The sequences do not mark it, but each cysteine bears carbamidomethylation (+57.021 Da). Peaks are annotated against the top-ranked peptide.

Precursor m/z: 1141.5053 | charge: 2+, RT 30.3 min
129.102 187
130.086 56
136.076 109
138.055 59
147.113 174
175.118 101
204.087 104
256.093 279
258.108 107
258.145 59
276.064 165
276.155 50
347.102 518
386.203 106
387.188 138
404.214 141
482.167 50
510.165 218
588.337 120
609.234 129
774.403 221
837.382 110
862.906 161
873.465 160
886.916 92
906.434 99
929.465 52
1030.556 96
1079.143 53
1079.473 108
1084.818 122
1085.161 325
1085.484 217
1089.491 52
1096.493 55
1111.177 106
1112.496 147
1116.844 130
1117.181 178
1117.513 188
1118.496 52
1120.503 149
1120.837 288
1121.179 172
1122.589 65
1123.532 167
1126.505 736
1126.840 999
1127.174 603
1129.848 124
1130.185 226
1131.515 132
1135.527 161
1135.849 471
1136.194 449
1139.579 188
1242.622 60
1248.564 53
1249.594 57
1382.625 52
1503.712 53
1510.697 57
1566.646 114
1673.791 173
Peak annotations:
y1-H2O: 129.102
y1-NH3: 130.086
immonium Y: 136.076
y1: 147.113
internal GEA: 258.108
y2-H2O: 258.145
b2: 276.064
y2: 276.155
b3: 347.102
y3-H2O: 386.203
y3-NH3: 387.188
y3: 404.214
a4: 482.167
b4: 510.165
y5: 588.337
b5: 609.234
y7: 774.403
y14++: 837.382
y8: 873.465
y15++: 886.916
y10: 1139.579
y13: 1510.697
y14: 1673.791
Match: DCAYVYQNEHEVGEAIQEK, 0.99
Mods: only the fixed ones
Chemical formula: C97H144N26O36S
Mass error: +0.1 ppm
Bond coverage: 12 of 18
Order taken from the database: D1-C2, Q7-E9, H10-E11, G13-E14, A15-I16

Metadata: The sample originates from Homo sapiens. Conditions of this sample: run type: fraction series; strain: HCCLM3; material: cells; health: hepatocellular carcinoma; method: Q Exactive, data-dependent LC-MS/MS. Fragmentation: HCD.